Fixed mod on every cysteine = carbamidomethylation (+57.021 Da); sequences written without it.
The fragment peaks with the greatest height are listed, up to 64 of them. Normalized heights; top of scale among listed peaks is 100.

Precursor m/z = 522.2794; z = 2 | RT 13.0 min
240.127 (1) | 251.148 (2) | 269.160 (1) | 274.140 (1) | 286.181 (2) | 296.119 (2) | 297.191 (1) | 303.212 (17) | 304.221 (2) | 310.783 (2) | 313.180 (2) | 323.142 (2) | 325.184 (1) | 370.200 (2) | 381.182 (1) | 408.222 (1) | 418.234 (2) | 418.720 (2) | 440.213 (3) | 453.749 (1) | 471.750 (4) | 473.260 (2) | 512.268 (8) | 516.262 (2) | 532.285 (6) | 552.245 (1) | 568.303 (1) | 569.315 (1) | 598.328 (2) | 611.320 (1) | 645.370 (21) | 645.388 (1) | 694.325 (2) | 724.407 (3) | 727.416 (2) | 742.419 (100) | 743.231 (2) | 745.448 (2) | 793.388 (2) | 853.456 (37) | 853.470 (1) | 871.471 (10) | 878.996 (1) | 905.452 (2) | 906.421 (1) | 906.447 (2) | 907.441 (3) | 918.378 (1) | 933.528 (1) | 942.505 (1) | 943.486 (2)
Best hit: TAEPLNDKR
Probability: 99%
Also possible: nothing close
Mods: none; Elemental formula: C43H74N14O16; Monoisotopic mass: 1042.5407 Da; Share of listed intensity explained: 78%; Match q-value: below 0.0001; Protein match: Toxin protein module HipA (CCNA_00482, A0A0H3C5Z1); Residues: 120-128; Species: Caulobacter vibrioides; Observed mass: 1042.544 Da
Peak labels:
240.127 (1) unknown | 251.148 (2) unknown | 269.160 (1) unknown | 274.140 (1) a3 | 286.181 (2) unknown | 296.119 (2) unknown | 297.191 (1) unknown | 303.212 (17) y2 | 304.221 (2) unknown | 310.783 (2) unknown | 313.180 (2) unknown | 323.142 (2) unknown | 325.184 (1) int(PLN) | 370.200 (2) unknown | 381.182 (1) b4-H2O | 408.222 (1) unknown | 418.234 (2) y3 | 418.720 (2) unknown | 440.213 (3) int(PLND) | 453.749 (1) unknown | 471.750 (4) y8++ | 473.260 (2) unknown | 512.268 (8) b5 | 516.262 (2) unknown | 532.285 (6) y4 | 552.245 (1) unknown | 568.303 (1) unknown | 569.315 (1) unknown | 598.328 (2) unknown | 611.320 (1) unknown | 645.370 (21) y5 | 645.388 (1) unknown | 694.325 (2) unknown | 724.407 (3) y6-H2O | 727.416 (2) unknown | 742.419 (100) y6 | 743.231 (2) unknown | 745.448 (2) unknown | 793.388 (2) unknown | 853.456 (37) y7-H2O | 853.470 (1) unknown | 871.471 (10) y7 | 878.996 (1) unknown | 905.452 (2) unknown | 906.421 (1) unknown | 906.447 (2) unknown | 907.441 (3) unknown | 918.378 (1) unknown | 933.528 (1) unknown | 942.505 (1) y8 | 943.486 (2) unknown

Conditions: Sample organism: Caulobacter vibrioides NA1000. The sample: strain: NA1000; material: whole cells. Digest: trypsin. Data were collected on timsTOF Pro.